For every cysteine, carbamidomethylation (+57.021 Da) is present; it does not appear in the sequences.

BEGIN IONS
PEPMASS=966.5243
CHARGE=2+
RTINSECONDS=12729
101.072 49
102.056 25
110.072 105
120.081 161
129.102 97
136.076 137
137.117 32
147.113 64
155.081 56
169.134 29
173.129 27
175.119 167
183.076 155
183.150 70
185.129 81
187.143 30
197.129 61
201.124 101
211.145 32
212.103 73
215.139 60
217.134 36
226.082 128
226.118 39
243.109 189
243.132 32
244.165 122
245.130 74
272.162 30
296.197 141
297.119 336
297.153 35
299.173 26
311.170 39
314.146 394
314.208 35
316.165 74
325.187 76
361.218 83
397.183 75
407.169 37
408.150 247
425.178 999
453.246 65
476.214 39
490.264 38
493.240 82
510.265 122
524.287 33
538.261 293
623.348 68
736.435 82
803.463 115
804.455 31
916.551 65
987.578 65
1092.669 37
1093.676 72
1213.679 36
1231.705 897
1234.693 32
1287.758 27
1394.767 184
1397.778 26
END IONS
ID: (-17.03)-QANQLYPFAISLIESVR (0.99)
PTMs: cyclisation to pyroglutamate on the N-terminus
Formula: C89H138N22O26
Matched intensity: 77%
Cleavages seen: 11 of 16
Protein match: Cytoplasmic dynein 1 heavy chain 1 (DYNC1H1, Q14204)
Taxon: Homo sapiens
Assignments:
101.072 → imm. Q
102.056 → imm. E
120.081 → imm. F
136.076 → imm. Y
155.081 → a2
173.129 → int(IS-CO)
175.119 → y1
183.076 → b2
185.129 → int(AI)
201.124 → int(IS)
215.139 → int(IE-CO)
217.134 → int(PF-CO)
243.109 → int(NQ)
243.132 → int(IE)
245.130 → int(PF)
272.162 → int(AIS)
296.197 → int(ISL-H2O)
297.119 → b3
314.146 → int(ANQ)
314.208 → int(ISL)
316.165 → int(PFA)
361.218 → y3
397.183 → a4
407.169 → b4-H2O
408.150 → b4-NH3
425.178 → b4
490.264 → y4
510.265 → a5
538.261 → b5
803.463 → y7
916.551 → y8
987.578 → y9
1231.705 → y11
1394.767 → y12

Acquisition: Species of origin: Homo sapiens. Sample conditions: material: breast tumour tissue (FFPE) spiked with super-SILAC mix. Precursors were fragmented using HCD.